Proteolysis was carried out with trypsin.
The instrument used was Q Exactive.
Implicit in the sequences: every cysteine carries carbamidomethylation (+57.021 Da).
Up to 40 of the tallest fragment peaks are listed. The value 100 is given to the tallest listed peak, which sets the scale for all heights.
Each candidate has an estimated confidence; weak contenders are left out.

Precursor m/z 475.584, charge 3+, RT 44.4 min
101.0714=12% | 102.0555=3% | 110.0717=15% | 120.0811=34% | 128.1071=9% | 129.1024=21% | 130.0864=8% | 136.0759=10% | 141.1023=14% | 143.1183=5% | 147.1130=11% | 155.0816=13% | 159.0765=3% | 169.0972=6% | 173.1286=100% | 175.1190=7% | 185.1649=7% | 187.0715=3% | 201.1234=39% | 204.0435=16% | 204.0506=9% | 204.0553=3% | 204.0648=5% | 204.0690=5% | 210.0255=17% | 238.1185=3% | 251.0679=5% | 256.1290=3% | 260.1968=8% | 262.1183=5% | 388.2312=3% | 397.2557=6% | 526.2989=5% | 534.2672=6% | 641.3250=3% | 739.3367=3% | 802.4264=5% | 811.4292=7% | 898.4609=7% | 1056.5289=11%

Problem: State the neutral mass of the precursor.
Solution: By the relation M = (m/z − 1.00728) × 3, M is 1423.730 Da.

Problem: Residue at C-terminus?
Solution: The residue is lysine (K).

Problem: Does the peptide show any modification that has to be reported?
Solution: No modification to report.

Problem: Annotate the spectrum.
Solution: 102.0555 [immonium E]; 110.0717 [immonium H]; 129.1024 [y1-H2O+]; 130.0864 [y1-NH3+]; 141.1023 [internal AP-CO]; 147.1130 [y1+]; 155.0816 [internal PG]; 159.0765 [internal GT]; 169.0972 [internal AP]; 173.1286 [a2+]; 201.1234 [b2+]; 238.1185 [internal PGT-H2O]; 256.1290 [internal PGT]; 260.1968 [y2+]; 397.2557 [y3+]; 526.2989 [y4+]; 641.3250 [y5+]; 811.4292 [y7+]; 898.4609 [y8+]; 1056.5289 [y10+]

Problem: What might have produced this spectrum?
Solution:
#1 TVAPGTSGLDEHLK	0.99

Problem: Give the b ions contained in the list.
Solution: b2.

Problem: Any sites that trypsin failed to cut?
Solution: Zero missed sites.